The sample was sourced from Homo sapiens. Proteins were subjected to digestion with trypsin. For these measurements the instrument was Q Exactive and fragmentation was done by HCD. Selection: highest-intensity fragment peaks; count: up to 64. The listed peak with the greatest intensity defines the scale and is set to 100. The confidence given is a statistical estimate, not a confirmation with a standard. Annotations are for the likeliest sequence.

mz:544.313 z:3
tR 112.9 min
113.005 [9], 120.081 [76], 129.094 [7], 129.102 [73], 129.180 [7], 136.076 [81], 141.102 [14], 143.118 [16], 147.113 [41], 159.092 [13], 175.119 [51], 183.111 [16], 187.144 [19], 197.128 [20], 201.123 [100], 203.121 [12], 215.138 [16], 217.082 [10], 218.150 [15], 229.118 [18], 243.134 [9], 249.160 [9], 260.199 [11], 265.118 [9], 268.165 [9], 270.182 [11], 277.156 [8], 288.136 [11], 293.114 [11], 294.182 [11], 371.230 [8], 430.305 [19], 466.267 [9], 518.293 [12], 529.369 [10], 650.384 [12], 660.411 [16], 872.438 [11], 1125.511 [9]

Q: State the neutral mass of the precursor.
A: 1629.917 Da [(m/z − 1.00728) × 3].

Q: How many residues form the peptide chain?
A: 14 residues long.

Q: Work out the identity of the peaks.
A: 147.11 y1 +K, 260.20 y2 +L, 187.14 y3^2+ +L, 430.31 y4 +G, 529.37 y5 +V, 660.41 y6 +M, 872.44 b7, 129.10 y1-18, 159.09 imm W

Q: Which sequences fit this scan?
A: KLWDISEVMVGLLK
ID confidence: 0.99

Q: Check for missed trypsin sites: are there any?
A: 1, C-terminal to K1.

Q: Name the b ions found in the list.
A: b7.

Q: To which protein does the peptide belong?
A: Retinol dehydrogenase 14 (RDH14, Q9HBH5), residues 323 to 336.